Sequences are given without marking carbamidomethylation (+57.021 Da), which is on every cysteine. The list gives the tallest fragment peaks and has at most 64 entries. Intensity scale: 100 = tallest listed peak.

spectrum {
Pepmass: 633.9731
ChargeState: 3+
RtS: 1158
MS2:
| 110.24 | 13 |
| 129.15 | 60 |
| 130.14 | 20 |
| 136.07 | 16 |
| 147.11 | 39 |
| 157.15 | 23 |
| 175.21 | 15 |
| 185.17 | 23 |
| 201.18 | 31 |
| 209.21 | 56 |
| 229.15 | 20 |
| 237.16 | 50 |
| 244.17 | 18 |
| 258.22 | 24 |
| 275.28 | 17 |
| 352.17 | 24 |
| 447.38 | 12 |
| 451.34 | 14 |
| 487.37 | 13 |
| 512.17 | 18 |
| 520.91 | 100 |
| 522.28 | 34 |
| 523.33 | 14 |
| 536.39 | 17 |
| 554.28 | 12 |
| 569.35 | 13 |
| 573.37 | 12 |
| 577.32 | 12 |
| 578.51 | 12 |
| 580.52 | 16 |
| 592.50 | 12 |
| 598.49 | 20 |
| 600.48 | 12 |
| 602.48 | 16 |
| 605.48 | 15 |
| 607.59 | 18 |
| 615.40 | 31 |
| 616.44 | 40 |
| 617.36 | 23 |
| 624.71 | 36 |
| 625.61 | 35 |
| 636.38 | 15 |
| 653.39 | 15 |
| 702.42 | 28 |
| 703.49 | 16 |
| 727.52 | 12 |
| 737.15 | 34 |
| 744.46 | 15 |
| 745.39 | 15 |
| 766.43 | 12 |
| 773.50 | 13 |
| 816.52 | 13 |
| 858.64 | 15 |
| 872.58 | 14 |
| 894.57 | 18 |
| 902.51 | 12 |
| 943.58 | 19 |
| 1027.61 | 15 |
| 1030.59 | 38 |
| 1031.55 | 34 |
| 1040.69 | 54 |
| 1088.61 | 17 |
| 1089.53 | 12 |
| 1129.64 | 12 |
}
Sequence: LAAGDPSEAGEEAPSASGKR
Probability: 0.99
Formula: C77H126N24O32
Mass error: +0.2 ppm
Intensity explained: 16%
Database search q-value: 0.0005
Observed mass: 1898.897 Da
Interpreted peaks: 175.21 y1 | 185.17 b2 | 447.38 y4 | 580.52 y12^2+ | 605.48 y6 | 702.42 y7 | 703.49 y7 13C | 727.52 b16^2+ | 737.15 y15^2+ | 773.50 y8 | 858.64 y18^2+ | 902.51 y9 | 1088.61 y11 | 1089.53 y11 13C

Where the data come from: Species of origin: Exaiptasia diaphana. Conditions of this sample: material: host tissue fraction (symbionts removed). Proteolysis was carried out with trypsin. Acquisition: HCD on Orbitrap Fusion Lumos. Low-resolution MS/MS; allow 0.5 m/z on fragment masses.